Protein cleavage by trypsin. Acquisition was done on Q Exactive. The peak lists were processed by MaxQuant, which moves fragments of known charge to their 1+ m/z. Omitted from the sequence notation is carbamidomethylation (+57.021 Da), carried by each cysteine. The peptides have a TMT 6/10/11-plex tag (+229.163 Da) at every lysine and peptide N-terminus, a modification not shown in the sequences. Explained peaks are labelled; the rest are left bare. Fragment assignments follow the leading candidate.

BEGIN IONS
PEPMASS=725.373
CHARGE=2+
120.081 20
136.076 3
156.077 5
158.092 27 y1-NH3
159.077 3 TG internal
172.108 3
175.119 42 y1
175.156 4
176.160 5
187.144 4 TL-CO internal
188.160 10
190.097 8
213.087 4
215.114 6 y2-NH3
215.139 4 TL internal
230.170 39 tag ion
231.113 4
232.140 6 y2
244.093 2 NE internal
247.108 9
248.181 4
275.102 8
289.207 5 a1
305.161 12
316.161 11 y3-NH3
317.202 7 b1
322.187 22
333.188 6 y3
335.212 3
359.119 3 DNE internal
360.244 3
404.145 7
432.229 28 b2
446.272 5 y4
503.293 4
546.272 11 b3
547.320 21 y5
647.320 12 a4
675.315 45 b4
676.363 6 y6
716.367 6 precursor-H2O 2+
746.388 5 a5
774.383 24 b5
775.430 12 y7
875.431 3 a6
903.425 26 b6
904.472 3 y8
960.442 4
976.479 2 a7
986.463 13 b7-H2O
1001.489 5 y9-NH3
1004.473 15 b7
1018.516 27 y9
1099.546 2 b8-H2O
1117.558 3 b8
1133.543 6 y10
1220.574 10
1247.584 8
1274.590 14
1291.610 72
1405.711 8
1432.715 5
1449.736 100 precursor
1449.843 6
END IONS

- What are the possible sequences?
  SDNEVETLTGR
Certainty: almost certain
Other candidates: none close

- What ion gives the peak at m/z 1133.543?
  m/z 1133.543 represents y10, namely the last 10 residues (DNEVETLTGR), charge 1+.

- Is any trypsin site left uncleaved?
  None were missed.

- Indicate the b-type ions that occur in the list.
  b1, b2, b3, b4, b5, b6, b7 and b8.

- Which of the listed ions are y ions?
  y1, y2, y3, y4, y5, y6, y7, y8, y9 and y10.